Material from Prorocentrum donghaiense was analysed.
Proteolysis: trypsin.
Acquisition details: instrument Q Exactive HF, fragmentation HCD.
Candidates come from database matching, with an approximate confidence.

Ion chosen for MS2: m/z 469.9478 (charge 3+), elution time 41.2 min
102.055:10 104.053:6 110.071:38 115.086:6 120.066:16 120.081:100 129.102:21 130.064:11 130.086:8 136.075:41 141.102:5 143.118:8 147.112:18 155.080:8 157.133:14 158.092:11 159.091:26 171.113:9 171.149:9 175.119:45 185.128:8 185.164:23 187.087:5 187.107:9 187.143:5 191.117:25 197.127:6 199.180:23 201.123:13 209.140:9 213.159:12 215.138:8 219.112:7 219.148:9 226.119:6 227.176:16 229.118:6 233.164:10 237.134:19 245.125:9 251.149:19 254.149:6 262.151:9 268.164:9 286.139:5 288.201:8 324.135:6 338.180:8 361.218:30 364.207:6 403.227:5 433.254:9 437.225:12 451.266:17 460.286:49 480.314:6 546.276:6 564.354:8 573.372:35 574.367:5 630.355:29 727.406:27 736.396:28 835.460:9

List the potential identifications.
HVTLLGDVLVVSR, very strong, 99%

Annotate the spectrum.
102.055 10 ?
104.053 6 ?
110.071 38 Imm-H
115.086 6 ?
120.066 16 ?
120.081 100 ?
129.102 21 ?
130.064 11 ?
130.086 8 ?
136.075 41 ?
141.102 5 ?
143.118 8 ?
147.112 18 ?
155.080 8 ?
157.133 14 ?
158.092 11 y1-NH3
159.091 26 ?
171.113 9 ?
171.149 9 ?
175.119 45 y1
185.128 8 ?
185.164 23 ?
187.087 5 ?
187.107 9 ?
187.143 5 ?
191.117 25 ?
197.127 6 ?
199.180 23 ?
201.123 13 ?
209.140 9 a2
213.159 12 ?
215.138 8 ?
219.112 7 ?
219.148 9 ?
226.119 6 ?
227.176 16 ?
229.118 6 ?
233.164 10 ?
237.134 19 b2
245.125 9 y2-NH3
251.149 19 ?
254.149 6 ?
262.151 9 y2
268.164 9 ?
286.139 5 internal LGD
288.201 8 ?
324.135 6 ?
338.180 8 b3
361.218 30 y3
364.207 6 ?
403.227 5 ?
433.254 9 b4-H2O
437.225 12 ?
451.266 17 b4
460.286 49 y4
480.314 6 ?
546.276 6 ?
564.354 8 b5
573.372 35 y5
574.367 5 ?
630.355 29 ?
727.406 27 ?
736.396 28 b7
835.460 9 b8

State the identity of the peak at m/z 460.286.
Peak at m/z 460.286, assigned y4: the last 4 residues (VVSR), charge 1+.

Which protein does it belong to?
Uncharacterized protein (PCOR1329_LOCUS72530, A0ABN9X4P3, Prorocentrum cordatum), residues 61 to 73.

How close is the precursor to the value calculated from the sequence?
The error is -2.1 ppm, given a calculated m/z of 469.9488.